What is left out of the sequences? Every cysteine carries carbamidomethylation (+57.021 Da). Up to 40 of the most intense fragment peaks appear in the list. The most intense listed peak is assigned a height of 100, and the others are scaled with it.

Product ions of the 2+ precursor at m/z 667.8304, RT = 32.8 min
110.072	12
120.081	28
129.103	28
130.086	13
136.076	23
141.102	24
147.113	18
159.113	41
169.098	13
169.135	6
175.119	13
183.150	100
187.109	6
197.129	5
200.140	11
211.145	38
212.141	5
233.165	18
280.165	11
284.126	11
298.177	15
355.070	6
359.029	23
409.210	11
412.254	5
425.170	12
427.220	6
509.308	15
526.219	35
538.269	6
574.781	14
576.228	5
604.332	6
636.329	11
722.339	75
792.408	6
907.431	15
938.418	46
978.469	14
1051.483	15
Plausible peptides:
1) SVPLSEPVTM[Dioxidation]DK, fairly confident, 85%
2) none of these, doubtful, 15%
Calculated monoisotopic mass: 1333.6435 Da | Precursor error: +2.0 ppm | Intensity explained: 44% | Bond coverage: 6 of 11 | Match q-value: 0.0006 | Organism: Homo sapiens | Observed mass: 1333.646 Da
Interpreted peaks:
110.072	12 unknown
120.081	28 unknown
129.103	28 y1-H2O
130.086	13 y1-NH3
136.076	23 unknown
141.102	24 unknown
147.113	18 y1
159.113	41 a2
169.098	13 b2-H2O
169.135	6 unknown
175.119	13 unknown
183.150	100 unknown
187.109	6 b2
197.129	5 unknown
200.140	11 unknown
211.145	38 unknown
212.141	5 unknown
233.165	18 unknown
280.165	11 internal PLS-H2O
284.126	11 unknown
298.177	15 internal PLS
355.070	6 unknown
359.029	23 unknown
409.210	11 unknown
412.254	5 unknown
425.170	12 y3
427.220	6 internal PLSE
509.308	15 unknown
526.219	35 y4
538.269	6 unknown
574.781	14 y10++
576.228	5 unknown
604.332	6 unknown
636.329	11 unknown
722.339	75 y6
792.408	6 unknown
907.431	15 unknown
938.418	46 y8
978.469	14 unknown
1051.483	15 unknown

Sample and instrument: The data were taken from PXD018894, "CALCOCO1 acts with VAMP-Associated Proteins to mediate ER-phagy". Species sampled: Homo sapiens. Experimental condition: strain: Flp-In T-REx HEK293; material: cell lysate; genotype: stable expression of EGFP-CALCOCO1; treatment: bait: EGFP-CALCOCO1; extract: GFP immunoprecipitate. The protease here was trypsin. Tandem mass spectra were obtained on Q Exactive by means of HCD fragmentation.